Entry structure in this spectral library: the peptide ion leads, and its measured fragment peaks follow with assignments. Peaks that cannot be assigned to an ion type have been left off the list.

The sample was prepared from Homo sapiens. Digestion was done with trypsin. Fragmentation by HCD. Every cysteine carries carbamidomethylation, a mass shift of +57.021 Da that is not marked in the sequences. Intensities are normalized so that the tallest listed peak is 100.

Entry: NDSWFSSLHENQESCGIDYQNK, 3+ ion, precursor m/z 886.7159
101.072  9% imm Q
110.072  9% imm H
120.081  13% imm F
129.103  12% y1-H2O
147.113  7% y1
159.092  37% imm W
202.082  29% a2
212.067  8% b2-H2O
213.051  16% b2-NH3
230.077  100% b2
246.124  11% SW-CO internal
261.156  22% y2
274.118  13% SW internal
299.099  42% b3-H2O
317.109  30% b3
371.204  4% y3-H2O
372.189  8% y3-NH3
389.215  11% y3
485.178  30% b4-H2O
503.190  8% b4
552.278  42% y4
632.248  8% b5-H2O
667.306  44% y5
780.391  8% y6
837.412  39% y7
861.364  22% y14++
961.421  19% y16++
995.931  7% y17-H2O++
996.430  16% y17-H2O++ isotope
997.441  29% y8
1004.940  56% y17++
1069.464  9% y18-H2O++
1069.964  15% y18-NH3++
1078.472  86% y18++
1084.475  40% y9
1163.003  11% y19-NH3++
1171.512  40% y19++
1206.020  10% y20-H2O++
1213.514  16% y10
1215.028  32% y20++
1215.529  55% y20++ isotope
1455.614  8% y12
1584.665  9% y13
Conf.: 0.99

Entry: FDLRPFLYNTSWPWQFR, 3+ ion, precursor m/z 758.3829
120.081  45% imm F
136.075  44% imm Y
159.091  43% imm W
175.118  13% y1
198.087  4% NT-H2O internal
201.123  14% DL-CO internal
216.097  6% NT internal
217.134  6% PF-CO internal
229.117  6% DL internal
245.128  7% PF internal
284.137  3% WP internal
322.187  7% y2
367.192  20% y5++
450.244  9% y3
532.282  7% b4
636.321  12% y4
716.350  3% y5-NH3
733.376  100% y5
889.490  23% b7
919.450  23% y6
1006.487  24% y7
1052.557  8% b8
1107.539  6% y8
1166.597  8% b9
1336.662  6% b11-H2O
Conf.: 0.99

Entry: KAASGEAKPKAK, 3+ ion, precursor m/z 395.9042
115.087  9% AA-CO internal
129.102  100% y1-H2O
130.087  9% y1-NH3
143.082  10% AA internal
147.113  13% y1
183.113  6% b2-NH3
200.138  12% b2
218.151  8% y2
226.154  13% KP internal
321.719  7% y6++
345.140  3% ASGE internal
389.901  7% prec-H2O+++
390.229  28% prec-NH3+++
414.751  4% y8++
425.288  7% y4-H2O
443.297  40% y4
458.269  16% y9++
484.781  3% b10++
493.784  17% y10++
511.293  3% b11-H2O++
520.298  8% b11++
520.797  9% b11++ isotope
527.245  11% b6-NH3
529.303  35% y11++
544.273  9% b6
571.393  8% y5
615.310  9% b7
642.431  7% y6
828.486  3% y8
840.452  3% b9
Conf.: 0.99